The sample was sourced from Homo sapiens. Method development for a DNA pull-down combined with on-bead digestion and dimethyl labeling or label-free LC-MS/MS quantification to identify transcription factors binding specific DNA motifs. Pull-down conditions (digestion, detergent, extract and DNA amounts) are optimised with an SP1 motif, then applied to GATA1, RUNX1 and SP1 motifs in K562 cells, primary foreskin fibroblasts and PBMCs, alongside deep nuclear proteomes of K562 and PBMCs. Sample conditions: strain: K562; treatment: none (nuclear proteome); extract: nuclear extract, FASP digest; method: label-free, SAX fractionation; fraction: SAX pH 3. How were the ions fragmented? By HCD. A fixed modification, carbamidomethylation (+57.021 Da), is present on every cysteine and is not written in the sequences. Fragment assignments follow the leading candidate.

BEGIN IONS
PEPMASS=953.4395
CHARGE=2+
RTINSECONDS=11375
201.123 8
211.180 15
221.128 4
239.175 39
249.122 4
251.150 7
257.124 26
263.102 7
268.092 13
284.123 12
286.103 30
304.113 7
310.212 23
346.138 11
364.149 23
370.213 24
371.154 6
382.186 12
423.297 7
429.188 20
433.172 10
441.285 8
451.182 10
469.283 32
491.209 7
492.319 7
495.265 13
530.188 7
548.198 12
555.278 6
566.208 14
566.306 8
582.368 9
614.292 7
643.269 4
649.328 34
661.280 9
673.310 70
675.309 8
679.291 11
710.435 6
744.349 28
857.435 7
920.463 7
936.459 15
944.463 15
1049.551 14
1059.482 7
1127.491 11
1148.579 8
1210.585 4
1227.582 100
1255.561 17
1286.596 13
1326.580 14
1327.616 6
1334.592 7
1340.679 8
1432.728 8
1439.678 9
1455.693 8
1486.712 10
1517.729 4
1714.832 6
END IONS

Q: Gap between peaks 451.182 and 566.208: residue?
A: The peaks are 115.026 apart, matching aspartate (D) with residue mass 115.027.

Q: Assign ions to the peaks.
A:
1227.582,y_11
673.310,y_5
286.103,b_3-H2O
744.349,y_6
364.149,int. TFD
429.188,y_3
944.463,y_8
566.208,b_5
548.198,b_5-H2O
284.123,int. PAD
382.186,int. PFH
346.138,int. TFD-H2O
679.291,b_6
451.182,b_4
433.172,b_4-H2O
661.280,b_6-H2O
1455.693,y_13
201.123,int. SI
263.102,int. FD
251.150,int. HI
1059.482,y_9
857.435,y_7
614.292,y_11 2+
304.113,b_3
555.278,int. PADSIA
371.154,int. PADS
249.122,int. TF
221.128,int. TF-CO

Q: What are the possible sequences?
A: {"DSTFDLPADSIAPFHIC": 0.99}

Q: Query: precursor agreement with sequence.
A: The theoretical value, m/z 953.4380, yields a relative error of +1.6 ppm.

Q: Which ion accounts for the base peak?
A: m/z 1227.582: y_11, the last 11 residues (PADSIAPFHIC), charge 1+.

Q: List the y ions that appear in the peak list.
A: y3, y5, y6, y7, y8, y9, y11 and y13.